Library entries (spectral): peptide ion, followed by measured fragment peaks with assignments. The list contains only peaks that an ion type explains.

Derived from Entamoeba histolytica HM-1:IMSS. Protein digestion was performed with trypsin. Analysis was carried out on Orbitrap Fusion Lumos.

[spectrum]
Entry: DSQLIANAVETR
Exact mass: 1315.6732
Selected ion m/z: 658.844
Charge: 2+
175.071 , 0.05 = a2
175.119 , 0.15 = y1
185.056 , 0.07 = b2-H2O
203.066 , 0.07 = b2
216.098 , 0.05 = int. SQ
276.167 , 0.15 = y2
313.114 , 0.24 = b3-H2O
329.182 , 0.04 = int. SQL
331.125 , 0.38 = b3
405.210 , 0.06 = y3
416.215 , 0.04 = a4
426.198 , 0.04 = b4-H2O
444.209 , 0.25 = b4
504.278 , 0.07 = y4
548.809 , 0.04 = y10-H2O++
575.316 , 0.08 = y5
689.357 , 0.26 = y6
743.367 , 0.04 = y7-NH3
760.394 , 1.00 = y7
873.478 , 0.72 = y8
986.561 , 0.33 = y9
Match confidence: very high

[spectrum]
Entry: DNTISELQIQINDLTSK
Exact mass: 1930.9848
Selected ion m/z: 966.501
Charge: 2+
230.077 , 0.57 = b2
242.150 , 0.20 = int. LQ
284.160 , 0.42 = int. TIS-H2O
302.171 , 0.22 = int. TIS
313.114 , 0.95 = b3-H2O
331.125 , 0.82 = b3
335.192 , 0.26 = y3
426.198 , 0.39 = b4-H2O
444.209 , 0.17 = b4
448.277 , 0.18 = y4
642.270 , 0.18 = b6-H2O
677.346 , 0.46 = y6
790.431 , 0.40 = y7
901.464 , 0.25 = y8-NH3
918.489 , 0.65 = y8
1031.572 , 0.69 = y9
1142.604 , 0.28 = y10-NH3
1159.630 , 0.53 = y10
1272.715 , 0.46 = y11
1401.759 , 0.24 = y12
1488.790 , 1.00 = y13
Match confidence: very high